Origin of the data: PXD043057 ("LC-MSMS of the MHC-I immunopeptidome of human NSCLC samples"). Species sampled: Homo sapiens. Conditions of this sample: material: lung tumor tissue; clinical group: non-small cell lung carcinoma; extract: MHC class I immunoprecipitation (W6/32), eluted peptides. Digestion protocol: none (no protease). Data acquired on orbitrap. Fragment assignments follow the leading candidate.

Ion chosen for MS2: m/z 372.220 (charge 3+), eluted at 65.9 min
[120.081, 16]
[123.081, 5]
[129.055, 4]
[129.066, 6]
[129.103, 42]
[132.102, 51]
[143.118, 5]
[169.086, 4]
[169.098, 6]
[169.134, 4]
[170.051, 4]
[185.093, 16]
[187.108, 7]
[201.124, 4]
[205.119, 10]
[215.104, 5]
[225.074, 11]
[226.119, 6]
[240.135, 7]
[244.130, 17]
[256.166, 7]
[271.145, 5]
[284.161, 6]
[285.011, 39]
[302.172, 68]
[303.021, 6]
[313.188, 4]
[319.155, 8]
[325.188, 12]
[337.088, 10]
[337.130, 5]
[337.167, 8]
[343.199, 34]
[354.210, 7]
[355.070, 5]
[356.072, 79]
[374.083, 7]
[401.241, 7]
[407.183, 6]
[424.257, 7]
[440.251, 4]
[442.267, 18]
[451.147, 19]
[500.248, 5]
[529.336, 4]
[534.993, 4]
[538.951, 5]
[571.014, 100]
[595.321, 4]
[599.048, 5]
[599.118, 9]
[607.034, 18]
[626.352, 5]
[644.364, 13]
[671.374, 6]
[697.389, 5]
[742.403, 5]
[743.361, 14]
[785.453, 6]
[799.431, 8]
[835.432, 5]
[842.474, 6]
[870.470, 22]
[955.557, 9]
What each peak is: 132.10 = y1 +L; 343.20 = b6++; 742.40 = b7 +G; 870.47 = b9 +AG; 240.14 = b2-H2O; 842.47 = a9
Interpretation: KELKDAGAGLL (confidence 0.90)
Bonds covered: 4 of 10
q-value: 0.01
Species: Homo sapiens